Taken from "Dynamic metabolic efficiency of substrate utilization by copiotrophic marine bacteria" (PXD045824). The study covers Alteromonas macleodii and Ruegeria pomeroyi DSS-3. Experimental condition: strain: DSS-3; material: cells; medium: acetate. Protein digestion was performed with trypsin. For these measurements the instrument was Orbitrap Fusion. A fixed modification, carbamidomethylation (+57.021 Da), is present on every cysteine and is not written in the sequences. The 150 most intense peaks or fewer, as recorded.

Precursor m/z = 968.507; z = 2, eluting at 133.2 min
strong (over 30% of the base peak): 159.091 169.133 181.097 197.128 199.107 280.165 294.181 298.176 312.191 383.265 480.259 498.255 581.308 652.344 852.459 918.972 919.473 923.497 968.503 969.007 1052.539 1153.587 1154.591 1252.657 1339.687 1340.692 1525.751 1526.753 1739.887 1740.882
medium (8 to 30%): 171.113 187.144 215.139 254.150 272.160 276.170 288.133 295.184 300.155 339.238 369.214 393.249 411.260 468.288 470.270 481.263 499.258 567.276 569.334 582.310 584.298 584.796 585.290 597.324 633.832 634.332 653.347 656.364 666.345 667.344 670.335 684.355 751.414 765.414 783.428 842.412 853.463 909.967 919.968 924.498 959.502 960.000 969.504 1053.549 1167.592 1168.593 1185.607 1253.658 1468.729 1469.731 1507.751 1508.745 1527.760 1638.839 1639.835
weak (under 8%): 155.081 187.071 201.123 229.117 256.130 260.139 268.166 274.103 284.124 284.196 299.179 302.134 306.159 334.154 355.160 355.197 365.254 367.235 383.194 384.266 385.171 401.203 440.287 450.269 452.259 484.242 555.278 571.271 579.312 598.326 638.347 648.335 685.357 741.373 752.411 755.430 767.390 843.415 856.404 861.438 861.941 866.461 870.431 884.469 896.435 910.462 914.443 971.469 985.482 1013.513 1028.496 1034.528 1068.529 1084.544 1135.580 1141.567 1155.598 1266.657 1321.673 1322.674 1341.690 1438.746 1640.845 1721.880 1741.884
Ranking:
* VPTLGESVTEATVATWFK (almost certain)
Mods: none; Theoretical neutral mass: 1934.9989 Da; Share of listed intensity explained: 89%; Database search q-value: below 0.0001
Ions assigned: 294.181: y2 +FK; 480.259: y3 +W; 581.308: y4 +T; 652.344: y5 +A; 751.414: y6 +V; 852.459: y7 +T; 923.497: y8 +A; 1052.539: y9 +E; 1153.587: y10 +T; 1252.657: y11 +V; 1339.687: y12 +S; 1468.729: y13 +E; 1525.751: y14 +G; 1638.839: y15 +L; 1739.887: y16 +T; 918.972: y17^2 +P; 197.128: b2 +VP; 298.176: b3 +T; 411.260: b4 +L; 597.324: b6 +GE; 684.355: b7 +S; 783.428: b8 +V; 884.469: b9 +T; 1013.513: b10 +E; 1084.544: b11 +A; 1185.607: b12 +T; 276.170: y2-H2O; 1034.528: y9-H2O; 1135.580: y10-H2O; 1321.673: y12-H2O; 1507.751: y14-H2O; 1721.880: y16-H2O; 861.438: y16-H2O^2; 909.967: y17-H2O^2; 280.165: b3-H2O; 393.249: b4-H2O; 450.269: b5-H2O; 579.312: b6-H2O; 666.345: b7-H2O; 765.414: b8-H2O; 866.461: b9-H2O; 1167.592: b12-H2O; 1266.657: b13-H2O; 1438.746: b15-H2O; 169.133: a2; 383.265: a4; 656.364: a7; 755.430: a8; 959.502: prec-H2O^2; 968.503: prec^2; 171.113: LG internal; 181.097: PT-H2O internal; 187.071: GE internal; 187.144: TL-CO internal; 199.107: PT internal; 201.123: VT internal; 215.139: TL internal; 254.150: TLG-H2O internal; 260.139: TW-CO internal; 272.160: TLG internal; 274.103: GES internal; 284.124: TEA-H2O internal; 288.133: TW internal; 300.155: LGE internal; 302.134: TEA internal; 306.159: WF-CO internal; 312.191: PTL internal; 334.154: WF internal; 369.214: PTLG internal; 401.203: TLGE internal; 498.255: PTLGE internal; 585.290: PTLGES internal; 159.091: imm. W; 295.184: y2 isotope; 299.179: b3 isotope; 384.266: a4 isotope; 481.263: y3 isotope; 499.258: PTLGE internal isotope; 582.310: y4 isotope; 598.326: b6 isotope; 653.347: y5 isotope; 667.344: b7-H2O isotope; 685.357: b7 isotope; 752.411: y6 isotope; 853.463: y7 isotope; 861.941: y16-H2O^2 isotope; 910.462: y17-H2O^2 isotope; 919.473: y17^2 isotope; 919.968: y17^2 2nd isotope; 924.498: y8 isotope; 960.000: prec-H2O^2 isotope; 969.007: prec^2 isotope; 969.504: prec^2 2nd isotope; 1053.549: y9 isotope; 1154.591: y10 isotope; 1155.598: y10 2nd isotope; 1168.593: b12-H2O isotope; 1253.658: y11 isotope; 1322.674: y12-H2O isotope; 1340.692: y12 isotope; 1341.690: y12 2nd isotope; 1469.731: y13 isotope; 1508.745: y14-H2O isotope; 1526.753: y14 isotope; 1527.760: y14 2nd isotope; 1639.835: y15 isotope; 1640.845: y15 2nd isotope; 1740.882: y16 isotope; 1741.884: y16 2nd isotope